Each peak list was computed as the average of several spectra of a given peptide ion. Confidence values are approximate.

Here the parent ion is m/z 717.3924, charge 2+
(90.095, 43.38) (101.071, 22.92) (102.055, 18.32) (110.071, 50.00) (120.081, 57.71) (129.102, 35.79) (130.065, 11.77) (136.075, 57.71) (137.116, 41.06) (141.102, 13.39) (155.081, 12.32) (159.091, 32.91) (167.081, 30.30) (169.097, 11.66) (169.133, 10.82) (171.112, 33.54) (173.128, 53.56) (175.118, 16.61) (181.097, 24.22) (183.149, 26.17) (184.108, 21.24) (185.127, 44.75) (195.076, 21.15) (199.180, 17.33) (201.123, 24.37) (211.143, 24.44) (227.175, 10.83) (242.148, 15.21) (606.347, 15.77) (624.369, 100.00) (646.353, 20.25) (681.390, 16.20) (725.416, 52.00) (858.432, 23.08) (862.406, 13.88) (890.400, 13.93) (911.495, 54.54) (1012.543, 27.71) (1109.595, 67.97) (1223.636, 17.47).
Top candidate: IPNPTWTPTAGIR[+10.0083]
Estimated confidence: near certain
Mods: a heavy SILAC label on R13; Formula: C59[13C]6H102N14[15N]4O18; Bond coverage: 7 of 12; Order not shown by the fragments: I1-P2, P8-I12
Interpreted peaks: {"159.09": "imm(W)", "183.15": "a2", "185.13": "y1", "211.14": "b2", "242.15": "int. AGI", "624.37": "y6", "725.42": "y7", "911.50": "y8", "1012.54": "y9", "1109.60": "y10", "1223.64": "y11"}

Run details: The analysed material came from Escherichia coli. Frag. method: HCD.